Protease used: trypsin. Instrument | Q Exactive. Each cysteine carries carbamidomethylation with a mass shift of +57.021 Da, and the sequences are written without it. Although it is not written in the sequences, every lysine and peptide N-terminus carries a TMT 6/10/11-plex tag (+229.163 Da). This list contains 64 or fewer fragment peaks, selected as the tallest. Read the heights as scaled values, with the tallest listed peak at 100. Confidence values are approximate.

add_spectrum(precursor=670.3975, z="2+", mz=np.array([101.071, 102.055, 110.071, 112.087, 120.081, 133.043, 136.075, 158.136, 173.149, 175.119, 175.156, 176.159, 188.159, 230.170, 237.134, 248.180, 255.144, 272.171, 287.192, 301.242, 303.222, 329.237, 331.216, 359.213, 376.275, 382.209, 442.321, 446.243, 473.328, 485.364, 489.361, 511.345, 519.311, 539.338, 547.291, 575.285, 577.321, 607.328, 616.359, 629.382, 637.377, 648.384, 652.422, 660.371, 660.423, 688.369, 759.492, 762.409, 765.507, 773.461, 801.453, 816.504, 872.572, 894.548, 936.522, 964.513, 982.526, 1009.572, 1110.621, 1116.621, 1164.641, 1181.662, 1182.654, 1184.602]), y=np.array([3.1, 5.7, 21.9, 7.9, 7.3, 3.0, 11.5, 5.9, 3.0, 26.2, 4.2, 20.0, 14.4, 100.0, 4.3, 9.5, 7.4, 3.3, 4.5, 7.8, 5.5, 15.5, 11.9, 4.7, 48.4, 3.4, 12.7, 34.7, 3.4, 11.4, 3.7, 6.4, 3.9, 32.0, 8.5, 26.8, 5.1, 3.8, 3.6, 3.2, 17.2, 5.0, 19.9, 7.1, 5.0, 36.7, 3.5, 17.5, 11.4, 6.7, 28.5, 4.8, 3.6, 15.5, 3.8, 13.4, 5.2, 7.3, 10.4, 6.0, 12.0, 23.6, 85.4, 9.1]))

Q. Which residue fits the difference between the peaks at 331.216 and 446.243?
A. The observed gap, 115.027, agrees with the residue mass of aspartate (D), 115.027.

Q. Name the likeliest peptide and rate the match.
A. TDELLYK
Estimated confidence: high, 99%
Runners-up: none in contention

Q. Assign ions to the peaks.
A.
- 376.275: y1
- 539.338: y2
- 652.422: y3
- 765.507: y4
- 894.548: y5
- 1009.572: y6
- 331.216: b1
- 446.243: b2
- 575.285: b3
- 688.369: b4
- 801.453: b5
- 964.513: b6
- 303.222: a1
- 547.291: a3
- 660.371: a4
- 773.461: a5
- 936.522: a6
- 102.055: immonium E
- 136.075: immonium Y
- 230.170: whole tag

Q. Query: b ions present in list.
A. b1, b2, b3, b4, b5 and b6.

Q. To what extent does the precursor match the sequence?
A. m/z (calc) = 670.3973; error = +0.3 ppm.